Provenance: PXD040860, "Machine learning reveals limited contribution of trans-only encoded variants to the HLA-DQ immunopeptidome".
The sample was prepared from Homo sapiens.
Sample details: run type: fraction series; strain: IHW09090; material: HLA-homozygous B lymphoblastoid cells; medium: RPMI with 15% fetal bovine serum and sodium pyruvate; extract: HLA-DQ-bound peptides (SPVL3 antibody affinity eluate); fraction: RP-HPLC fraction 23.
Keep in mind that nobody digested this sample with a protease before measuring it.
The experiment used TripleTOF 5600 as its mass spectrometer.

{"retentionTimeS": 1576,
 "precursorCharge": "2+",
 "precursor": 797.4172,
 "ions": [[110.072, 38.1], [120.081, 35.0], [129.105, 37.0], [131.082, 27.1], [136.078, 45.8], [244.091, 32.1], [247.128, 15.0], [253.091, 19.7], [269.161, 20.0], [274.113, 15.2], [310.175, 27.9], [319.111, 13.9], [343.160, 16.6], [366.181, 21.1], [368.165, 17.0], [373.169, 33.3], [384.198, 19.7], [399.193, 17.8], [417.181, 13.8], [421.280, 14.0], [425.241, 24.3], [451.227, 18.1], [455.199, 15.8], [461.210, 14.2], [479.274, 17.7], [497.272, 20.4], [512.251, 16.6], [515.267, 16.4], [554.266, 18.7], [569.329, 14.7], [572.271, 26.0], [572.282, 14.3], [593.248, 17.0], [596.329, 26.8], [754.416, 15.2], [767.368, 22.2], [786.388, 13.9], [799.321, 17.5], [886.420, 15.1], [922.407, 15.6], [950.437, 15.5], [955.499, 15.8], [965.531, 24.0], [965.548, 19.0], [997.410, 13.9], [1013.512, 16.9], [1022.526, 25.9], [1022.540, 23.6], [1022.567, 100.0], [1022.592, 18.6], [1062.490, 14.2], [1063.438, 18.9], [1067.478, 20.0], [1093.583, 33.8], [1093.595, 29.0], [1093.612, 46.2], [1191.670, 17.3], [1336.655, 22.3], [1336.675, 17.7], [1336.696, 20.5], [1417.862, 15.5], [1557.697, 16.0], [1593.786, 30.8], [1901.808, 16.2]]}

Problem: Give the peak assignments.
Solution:
| m/z | ion |
|---|---|
| 110.07 | immonium H |
| 131.08 | a2+ |
| 269.16 | y2+ |
| 343.16 | int VDQ |
| 366.18 | y3-H2O+ |
| 373.17 | b4+ |
| 497.27 | y4+ |
| 554.27 | b6-H2O+ |
| 572.27 | b6+ |
| 596.33 | y5+ |
| 965.55 | y9+ |
| 1022.57 | y10+ |
| 1093.60 | y11+ |
| 1336.70 | y13+ |

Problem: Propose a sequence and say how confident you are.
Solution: SAVDQAGGAQIVIDHL (99%)

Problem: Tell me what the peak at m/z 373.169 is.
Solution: For m/z 373.169, the assignment is b4+: the first 4 residues (SAVD), charge 1+.

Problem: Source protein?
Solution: Rap1 GTPase-GDP dissociation stimulator 1 (RAP1GDS1, P52306), residues 125 to 140.

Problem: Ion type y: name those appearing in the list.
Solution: y2, y4, y5, y9, y10, y11 and y13.